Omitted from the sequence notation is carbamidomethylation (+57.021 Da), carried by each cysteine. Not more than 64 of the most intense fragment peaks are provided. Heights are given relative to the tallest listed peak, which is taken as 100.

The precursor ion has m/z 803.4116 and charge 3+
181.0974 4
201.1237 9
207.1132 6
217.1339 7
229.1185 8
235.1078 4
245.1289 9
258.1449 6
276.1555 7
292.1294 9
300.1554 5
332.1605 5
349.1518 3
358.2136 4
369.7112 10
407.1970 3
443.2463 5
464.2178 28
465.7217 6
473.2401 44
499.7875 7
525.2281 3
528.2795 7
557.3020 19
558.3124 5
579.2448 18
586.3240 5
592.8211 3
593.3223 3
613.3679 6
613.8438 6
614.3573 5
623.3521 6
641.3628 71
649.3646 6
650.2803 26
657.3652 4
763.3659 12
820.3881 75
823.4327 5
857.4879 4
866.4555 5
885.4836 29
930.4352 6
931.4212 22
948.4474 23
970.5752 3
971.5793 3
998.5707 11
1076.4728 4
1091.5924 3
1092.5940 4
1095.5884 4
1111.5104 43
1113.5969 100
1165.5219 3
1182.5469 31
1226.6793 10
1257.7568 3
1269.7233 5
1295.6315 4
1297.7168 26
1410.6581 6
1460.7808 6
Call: ERELLPFLDIAYQGLADGMEK
Chance of being right: 0.99
Molecular formula: C108H170N26O34S | Precursor error: +1.5 ppm | Matched intensity: 94% | Cleavages seen: 16 of 20 | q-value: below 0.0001 | Protein: Aminotransferase (GPY51_22865, A0A6L9JV36) | Protein positions: 204-224 | Protein's organism: Photorhabdus laumondii | Measured neutral mass: 2407.213 Da | Residues the ladder does not order: E1-L4, E20-K21
Peaks accounted for: 201.1237 (int. LD-CO), 207.1132 (int. AY-CO), 217.1339 (int. PF-CO), 229.1185 (int. LD), 235.1078 (int. AY), 245.1289 (int. PF), 258.1449 (y2-H2O), 276.1555 (y2), 292.1294 (int. YQ), 300.1554 (int. DIA), 349.1518 (int. YQG), 358.2136 (int. LPF), 369.7112 (b6²⁺), 407.1970 (y3), 443.2463 (b7²⁺), 464.2178 (y4), 465.7217 (y9-H2O²⁺), 473.2401 (int. PFLD), 499.7875 (b8²⁺), 528.2795 (b4), 557.3020 (b9²⁺), 579.2448 (y5), 586.3240 (int. PFLDI), 613.3679 (a5), 613.8438 (b10²⁺), 623.3521 (b5-H2O), 641.3628 (b5), 649.3646 (b11²⁺), 650.2803 (y6), 657.3652 (int. PFLDIA), 763.3659 (y7), 820.3881 (y8), 823.4327 (b14²⁺), 857.4879 (a7), 885.4836 (b7), 930.4352 (y9-H2O), 931.4212 (y9-NH3), 948.4474 (y9), 970.5752 (a8), 971.5793 (a8+i), 998.5707 (b8), 1095.5884 (b9-H2O), 1111.5104 (y10), 1113.5969 (b9), 1165.5219 (y11-NH3), 1182.5469 (y11), 1226.6793 (b10), 1269.7233 (a11), 1295.6315 (y12), 1297.7168 (b11), 1410.6581 (y13), 1460.7808 (b12)

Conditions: The material is from Photorhabdus laumondii. Proteolysis: trypsin. Instrument | Q Exactive.